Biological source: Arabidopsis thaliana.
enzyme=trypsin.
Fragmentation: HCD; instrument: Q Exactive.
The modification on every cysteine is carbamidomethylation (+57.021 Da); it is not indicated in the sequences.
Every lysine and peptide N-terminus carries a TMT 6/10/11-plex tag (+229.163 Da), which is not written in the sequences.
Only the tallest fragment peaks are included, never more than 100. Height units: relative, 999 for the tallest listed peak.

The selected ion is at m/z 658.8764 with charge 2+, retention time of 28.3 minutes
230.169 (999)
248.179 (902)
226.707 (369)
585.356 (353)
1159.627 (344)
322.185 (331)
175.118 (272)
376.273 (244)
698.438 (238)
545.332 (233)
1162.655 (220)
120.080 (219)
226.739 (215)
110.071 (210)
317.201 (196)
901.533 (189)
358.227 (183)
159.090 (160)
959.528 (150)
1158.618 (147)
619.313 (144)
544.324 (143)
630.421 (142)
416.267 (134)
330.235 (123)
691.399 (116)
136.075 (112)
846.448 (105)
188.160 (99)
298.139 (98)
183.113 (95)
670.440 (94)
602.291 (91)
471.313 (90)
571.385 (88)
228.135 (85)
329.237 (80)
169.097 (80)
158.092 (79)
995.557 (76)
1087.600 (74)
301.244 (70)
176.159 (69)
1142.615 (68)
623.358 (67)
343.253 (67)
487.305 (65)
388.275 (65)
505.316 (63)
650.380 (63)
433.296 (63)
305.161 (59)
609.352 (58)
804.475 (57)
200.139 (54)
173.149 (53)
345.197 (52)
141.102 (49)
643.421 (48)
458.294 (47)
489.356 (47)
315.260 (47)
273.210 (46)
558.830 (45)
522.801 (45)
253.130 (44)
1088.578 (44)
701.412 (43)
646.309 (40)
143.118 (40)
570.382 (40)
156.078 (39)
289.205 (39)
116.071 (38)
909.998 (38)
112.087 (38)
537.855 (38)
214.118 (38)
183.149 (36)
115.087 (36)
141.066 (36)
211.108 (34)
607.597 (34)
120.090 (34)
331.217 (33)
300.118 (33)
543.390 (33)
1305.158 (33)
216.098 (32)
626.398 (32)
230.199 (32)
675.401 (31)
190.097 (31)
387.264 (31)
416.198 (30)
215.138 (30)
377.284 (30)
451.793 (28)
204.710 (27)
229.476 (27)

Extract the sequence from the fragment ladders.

The precursor at m/z 658.8764, charge 2+, has a neutral mass of 1315.738 Da.

Here is the y series, read from the C-terminus and starting from water plus a proton (19.018):
y1 175.118: +156.100 = R
y2 322.185: +147.067 = F
y ion 619.313: +297.128 = a gap (residues unknown)
y ion 846.448: +227.135 = a mass that would fit A + R, or L/I + N, or Q + V
y ion 959.528: +113.080 = L/I
Final y -> MH+: 357.22 = Q with the terminal +229.16

b series, read from the N-terminus, starting from a proton (1.007):
b1 358.227: +357.220 = Q with the terminal +229.16
b2 471.313: +113.086 = L/I
b3 585.356: +114.043 = N
b4 698.438: +113.082 = L/I
b ion 995.557: +297.119 = a gap (residues unknown)
b ion 1142.615: +147.058 = F
The gap from the last b ion to the whole peptide (MH+, less water) is 156.12, which corresponds to R

Together the steps give QLNL(297.119 Da)FR, with each open stretch written as its mass. L is written for L/I.

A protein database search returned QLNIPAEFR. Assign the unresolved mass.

297.119 Da is PAE, whose residues add up to 297.132.
Peptide mass: 1315.745 Da (calculated).

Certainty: 0.99
Matched peaks: R-NH3 immonium at 112.087; F immonium at 120.080; y1-NH3+ at 158.092; y1+ at 175.118; intact tag at 230.169; y4-NH3++ at 253.130; PAE internal at 298.139; y2-NH3+ at 305.161; y2+ at 322.185; a1+ at 330.235; b1+ at 358.227; b2+ at 471.313; b3+ at 585.356; y5-NH3+ at 602.291; y5+ at 619.313; parent-NH3++ at 650.380; a4+ at 670.440; b4+ at 698.438; y7+ at 846.448; y8+ at 959.528; b7+ at 995.557; b8+ at 1142.615